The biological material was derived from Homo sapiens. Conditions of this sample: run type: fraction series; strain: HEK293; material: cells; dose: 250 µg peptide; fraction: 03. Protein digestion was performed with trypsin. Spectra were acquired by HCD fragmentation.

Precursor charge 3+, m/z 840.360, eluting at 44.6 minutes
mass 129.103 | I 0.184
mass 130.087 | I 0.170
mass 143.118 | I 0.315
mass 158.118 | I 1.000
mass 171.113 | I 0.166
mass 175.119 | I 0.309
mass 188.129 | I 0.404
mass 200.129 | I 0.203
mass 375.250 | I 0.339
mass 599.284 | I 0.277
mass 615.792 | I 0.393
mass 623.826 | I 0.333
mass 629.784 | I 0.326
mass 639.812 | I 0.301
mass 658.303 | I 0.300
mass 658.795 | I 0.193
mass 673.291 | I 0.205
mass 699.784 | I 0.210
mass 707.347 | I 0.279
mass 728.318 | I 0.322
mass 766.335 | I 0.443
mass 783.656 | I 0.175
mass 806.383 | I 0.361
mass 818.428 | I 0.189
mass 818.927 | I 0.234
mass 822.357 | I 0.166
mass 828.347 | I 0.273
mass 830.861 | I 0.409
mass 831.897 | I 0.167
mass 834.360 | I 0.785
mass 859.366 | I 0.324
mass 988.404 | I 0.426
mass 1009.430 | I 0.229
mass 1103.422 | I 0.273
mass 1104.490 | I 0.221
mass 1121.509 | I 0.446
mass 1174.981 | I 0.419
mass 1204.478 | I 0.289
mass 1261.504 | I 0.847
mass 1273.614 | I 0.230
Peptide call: GLSEDTRSTSSHGTDEMESSSYR
Reliability: 0.99
Could also be: nothing close
PTMs: none
Elemental formula: C98H155N31O45S
Explained intensity: 57%
Protein match: PHD finger protein 6 (PHF6, Q8IWS0)
Residues: 174-196
Taxon: Homo sapiens
Order not shown by the fragments: G1-L2, S3-D5, T6-S11, S19-Y22
Marked peaks:
mass 129.103 | I 0.184 | annotation unknown
mass 130.087 | I 0.170 | annotation unknown
mass 143.118 | I 0.315 | annotation a2+
mass 158.118 | I 1.000 | annotation unknown
mass 171.113 | I 0.166 | annotation b2+
mass 175.119 | I 0.309 | annotation y1+
mass 188.129 | I 0.404 | annotation unknown
mass 200.129 | I 0.203 | annotation unknown
mass 375.250 | I 0.339 | annotation unknown
mass 599.284 | I 0.277 | annotation y5+
mass 615.792 | I 0.393 | annotation unknown
mass 623.826 | I 0.333 | annotation unknown
mass 629.784 | I 0.326 | annotation b12++
mass 639.812 | I 0.301 | annotation unknown
mass 658.303 | I 0.300 | annotation b13++
mass 658.795 | I 0.193 | annotation unknown
mass 673.291 | I 0.205 | annotation unknown
mass 699.784 | I 0.210 | annotation y12++
mass 707.347 | I 0.279 | annotation unknown
mass 728.318 | I 0.322 | annotation y6+
mass 766.335 | I 0.443 | annotation b15++
mass 783.656 | I 0.175 | annotation y21+++
mass 806.383 | I 0.361 | annotation unknown
mass 818.428 | I 0.189 | annotation unknown
mass 818.927 | I 0.234 | annotation unknown
mass 822.357 | I 0.166 | annotation unknown
mass 828.347 | I 0.273 | annotation unknown
mass 830.861 | I 0.409 | annotation b16++
mass 831.897 | I 0.167 | annotation unknown
mass 834.360 | I 0.785 | annotation parent-H2O+++
mass 859.366 | I 0.324 | annotation y7+
mass 988.404 | I 0.426 | annotation y8+
mass 1009.430 | I 0.229 | annotation y18++
mass 1103.422 | I 0.273 | annotation y9+
mass 1104.490 | I 0.221 | annotation b11-NH3+
mass 1121.509 | I 0.446 | annotation b11+
mass 1174.981 | I 0.419 | annotation y21++
mass 1204.478 | I 0.289 | annotation y10+
mass 1261.504 | I 0.847 | annotation y11+
mass 1273.614 | I 0.230 | annotation unknown